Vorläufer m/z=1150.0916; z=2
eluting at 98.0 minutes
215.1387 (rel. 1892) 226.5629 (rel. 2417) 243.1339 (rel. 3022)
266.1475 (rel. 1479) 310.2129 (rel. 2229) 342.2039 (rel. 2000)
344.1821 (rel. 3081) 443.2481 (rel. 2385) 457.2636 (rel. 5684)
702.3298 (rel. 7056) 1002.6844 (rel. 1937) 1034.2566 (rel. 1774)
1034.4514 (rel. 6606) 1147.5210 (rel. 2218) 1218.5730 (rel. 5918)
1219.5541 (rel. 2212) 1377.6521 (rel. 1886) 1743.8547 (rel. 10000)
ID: ITLEVPSELVALSNMPAEEEK
Reliability: 0.90
Modifications: none
Error: +0.9 ppm
Organism: Solanum lycopersicum
Precursor neutral mass: 2298.169 Da
Order not fixed by the main ion series: I1-T2, L3-E4, P6-V10, S13-M15, P16-K21
Explained peaks: 702.33 y6; 1034.45 y9; 1147.52 y10; 1218.57 y11; 1743.85 y16; 215.14 b2; 457.26 b4; 310.21 b3-H2O; 243.13 internal LE; 342.20 internal LEV; 344.18 internal TLE; 443.25 internal TLEV

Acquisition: Species: Solanum lycopersicum. Conditions of this sample: strain: Micro-Tom; material: stamens from 10 mm floral buds. The proteins were cleaved with trypsin. Measurements were performed with Q Exactive as the instrument.